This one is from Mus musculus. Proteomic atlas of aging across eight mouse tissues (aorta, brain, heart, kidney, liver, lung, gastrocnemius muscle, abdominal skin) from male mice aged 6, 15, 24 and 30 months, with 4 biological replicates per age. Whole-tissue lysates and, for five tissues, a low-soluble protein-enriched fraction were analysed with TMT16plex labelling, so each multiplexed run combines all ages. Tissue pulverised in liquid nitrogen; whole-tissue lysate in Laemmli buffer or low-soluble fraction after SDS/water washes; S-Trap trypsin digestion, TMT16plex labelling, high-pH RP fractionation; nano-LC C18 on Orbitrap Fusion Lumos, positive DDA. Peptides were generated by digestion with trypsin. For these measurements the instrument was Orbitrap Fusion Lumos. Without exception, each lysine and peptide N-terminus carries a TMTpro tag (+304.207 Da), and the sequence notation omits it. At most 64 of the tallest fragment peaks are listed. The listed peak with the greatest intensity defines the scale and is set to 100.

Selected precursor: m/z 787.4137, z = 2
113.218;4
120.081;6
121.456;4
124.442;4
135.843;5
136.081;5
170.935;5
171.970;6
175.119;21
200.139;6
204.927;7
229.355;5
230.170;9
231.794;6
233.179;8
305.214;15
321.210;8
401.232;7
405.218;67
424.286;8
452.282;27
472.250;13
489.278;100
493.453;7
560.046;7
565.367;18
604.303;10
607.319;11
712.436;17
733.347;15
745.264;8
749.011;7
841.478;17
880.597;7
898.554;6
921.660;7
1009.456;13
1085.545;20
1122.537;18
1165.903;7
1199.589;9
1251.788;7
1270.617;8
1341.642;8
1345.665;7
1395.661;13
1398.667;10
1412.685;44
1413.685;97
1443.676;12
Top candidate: FLFEEDNLSR (confidence 0.99)
PTMs: only the fixed ones
Elemental formula: C65[13C]7H109N15[15N]2O22
Calculated mass: 1572.8109 Da
Bond coverage: 8 of 9
From protein: Matrilin-2 (Matn2, O08746)
Species: Mus musculus
Assignments:
113.218;4 ?
120.081;6 Imm-F
121.456;4 ?
124.442;4 ?
135.843;5 ?
136.081;5 ?
170.935;5 ?
171.970;6 ?
175.119;21 y1
200.139;6 ?
204.927;7 ?
229.355;5 ?
230.170;9 ?
231.794;6 ?
233.179;8 ?
305.214;15 tag ion
321.210;8 ?
401.232;7 ?
405.218;67 ?
424.286;8 a1
452.282;27 b1
472.250;13 y4-NH3
489.278;100 y4
493.453;7 ?
560.046;7 ?
565.367;18 b2
604.303;10 y5
607.319;11 ?
712.436;17 b3
733.347;15 y6
745.264;8 ?
749.011;7 ?
841.478;17 b4
880.597;7 ?
898.554;6 ?
921.660;7 ?
1009.456;13 y8
1085.545;20 b6
1122.537;18 y9
1165.903;7 ?
1199.589;9 b7
1251.788;7 ?
1270.617;8 ?
1341.642;8 ?
1345.665;7 ?
1395.661;13 ?
1398.667;10 ?
1412.685;44 ?
1413.685;97 ?
1443.676;12 ?